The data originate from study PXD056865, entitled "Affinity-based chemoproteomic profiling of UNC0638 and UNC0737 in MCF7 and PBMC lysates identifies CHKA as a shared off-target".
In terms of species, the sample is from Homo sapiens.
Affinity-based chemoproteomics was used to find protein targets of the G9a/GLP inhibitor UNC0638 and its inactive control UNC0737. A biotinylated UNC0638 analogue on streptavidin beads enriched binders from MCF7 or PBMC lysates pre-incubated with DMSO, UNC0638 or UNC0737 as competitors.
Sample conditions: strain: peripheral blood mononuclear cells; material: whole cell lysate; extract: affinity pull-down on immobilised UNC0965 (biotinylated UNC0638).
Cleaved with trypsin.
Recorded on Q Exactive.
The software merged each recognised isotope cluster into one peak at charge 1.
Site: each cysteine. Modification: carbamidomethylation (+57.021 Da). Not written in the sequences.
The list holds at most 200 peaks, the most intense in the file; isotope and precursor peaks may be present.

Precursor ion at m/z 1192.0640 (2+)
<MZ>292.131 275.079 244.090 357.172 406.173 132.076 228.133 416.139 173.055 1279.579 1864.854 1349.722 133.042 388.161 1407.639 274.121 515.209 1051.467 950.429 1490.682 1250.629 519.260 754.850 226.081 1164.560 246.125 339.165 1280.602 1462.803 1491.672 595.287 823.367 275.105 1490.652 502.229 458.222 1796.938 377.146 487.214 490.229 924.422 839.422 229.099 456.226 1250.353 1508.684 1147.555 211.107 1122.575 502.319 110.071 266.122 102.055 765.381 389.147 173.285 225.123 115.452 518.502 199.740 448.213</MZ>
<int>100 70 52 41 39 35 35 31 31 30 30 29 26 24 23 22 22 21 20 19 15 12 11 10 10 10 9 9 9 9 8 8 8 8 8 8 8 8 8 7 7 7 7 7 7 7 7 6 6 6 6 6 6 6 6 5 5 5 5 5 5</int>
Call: [+43.0058]-EENVGLHQTLDQTLNELNCI 85%
Modifications: carbamylation on the N-terminus
Mass error: +0.5 ppm
Cleavages seen: 12 of 19
Protein: Tropomyosin alpha-4 chain (TPM4, P67936)
Order not fixed by the main ion series: E2-N3, G5-Q8, L14-E16, C19-I20
Peak annotations: 292.13 (y2); 406.17 (y3); 519.26 (y4); 173.06 (b1); 416.14 (b3); 515.21 (b4); 950.43 (b8); 1051.47 (b9); 1164.56 (b10); 1279.58 (b11); 1407.64 (b12); 1508.68 (b13); 754.85 (b13^2); 1864.85 (b16); 274.12 (y2-H2O); 388.16 (y3-H2O); 389.15 (y3-NH3); 502.23 (y4-NH3); 1490.68 (b13-H2O); 924.42 (b16-NH3^2); 487.21 (a4); 226.08 (internal-EN-H2O); 228.13 (internal-LN); 244.09 (internal-EN); 266.12 (internal-HQ); 275.08 (internal-NC); 357.17 (internal-LDQ); 458.22 (internal-QTLD); 102.06 (immonium E); 110.07 (immonium H); 133.04 (immonium C(cam))